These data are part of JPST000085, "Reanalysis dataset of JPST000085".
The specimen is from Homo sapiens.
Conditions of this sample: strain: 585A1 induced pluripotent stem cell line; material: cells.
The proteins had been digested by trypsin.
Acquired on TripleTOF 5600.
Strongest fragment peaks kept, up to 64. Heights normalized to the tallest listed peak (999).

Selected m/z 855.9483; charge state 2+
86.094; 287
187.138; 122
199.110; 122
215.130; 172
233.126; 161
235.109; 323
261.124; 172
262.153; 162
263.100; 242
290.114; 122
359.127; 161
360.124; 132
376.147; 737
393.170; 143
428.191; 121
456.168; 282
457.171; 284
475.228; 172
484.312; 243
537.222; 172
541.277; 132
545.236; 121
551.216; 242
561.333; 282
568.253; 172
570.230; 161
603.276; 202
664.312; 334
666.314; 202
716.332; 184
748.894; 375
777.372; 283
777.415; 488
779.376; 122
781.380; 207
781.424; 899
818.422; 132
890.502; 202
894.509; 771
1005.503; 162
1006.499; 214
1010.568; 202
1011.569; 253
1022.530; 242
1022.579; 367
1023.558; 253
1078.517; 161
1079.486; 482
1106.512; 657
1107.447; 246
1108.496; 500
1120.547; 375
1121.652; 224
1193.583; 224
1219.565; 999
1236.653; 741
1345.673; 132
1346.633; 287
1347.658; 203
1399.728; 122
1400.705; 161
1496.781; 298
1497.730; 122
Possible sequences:
* ITPYDVQLGYSVLSR (prob. 0.99)
PTMs: none; Monoisotopic mass: 1709.8988 Da; From protein: Midasin (MDN1, Q9NU22); Position in protein: 2013-2027; Measured neutral mass: 1709.882 Da; Order not fixed by the main ion series: I1-T2, D5-V6, G9-Y10, S11-L13, S14-R15
Peak assignments: 781.424 is y7 | 894.509 is y8 | 1236.653 is y11 | 748.894 is y13^2 | 1022.579 is y9 | 1496.781 is y13 | 86.094 is imm(L/I) | 561.333 is y5 | 603.276 is internal-PYDVQ | 262.153 is y2 | 1399.728 is y12